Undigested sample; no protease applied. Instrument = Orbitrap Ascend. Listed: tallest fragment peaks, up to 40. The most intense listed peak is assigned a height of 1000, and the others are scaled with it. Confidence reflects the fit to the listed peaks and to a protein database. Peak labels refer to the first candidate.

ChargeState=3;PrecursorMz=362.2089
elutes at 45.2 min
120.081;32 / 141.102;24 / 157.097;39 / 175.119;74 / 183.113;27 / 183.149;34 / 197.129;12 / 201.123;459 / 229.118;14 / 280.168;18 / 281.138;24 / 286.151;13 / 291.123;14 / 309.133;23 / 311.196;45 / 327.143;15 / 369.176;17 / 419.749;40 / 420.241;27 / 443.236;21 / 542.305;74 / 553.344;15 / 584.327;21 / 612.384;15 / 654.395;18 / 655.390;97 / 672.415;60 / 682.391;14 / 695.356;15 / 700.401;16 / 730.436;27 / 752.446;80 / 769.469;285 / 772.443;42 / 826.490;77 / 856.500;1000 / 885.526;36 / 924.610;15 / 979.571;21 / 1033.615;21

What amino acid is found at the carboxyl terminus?
Arginine, written R.

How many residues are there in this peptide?
Peptide length = 9 residues.

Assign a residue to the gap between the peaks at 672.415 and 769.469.
The match is proline (P): gap 97.054, residue mass 97.053.

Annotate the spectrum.
y1 +R	175.119
y4^2 +REV	280.168
y5 +L	672.415
y6 +P	769.469
b2 +SL	201.123
b6	682.391
y4-NH3	542.305
y5-NH3	655.390
y6-NH3	752.446
y8-H2O	979.571
b2-H2O	183.113
a6	654.395
internal-LD	229.118
internal-RE	286.151

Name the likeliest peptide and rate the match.
SLDPLREVR - 99%

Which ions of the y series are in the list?
y1, y4, y5 and y6.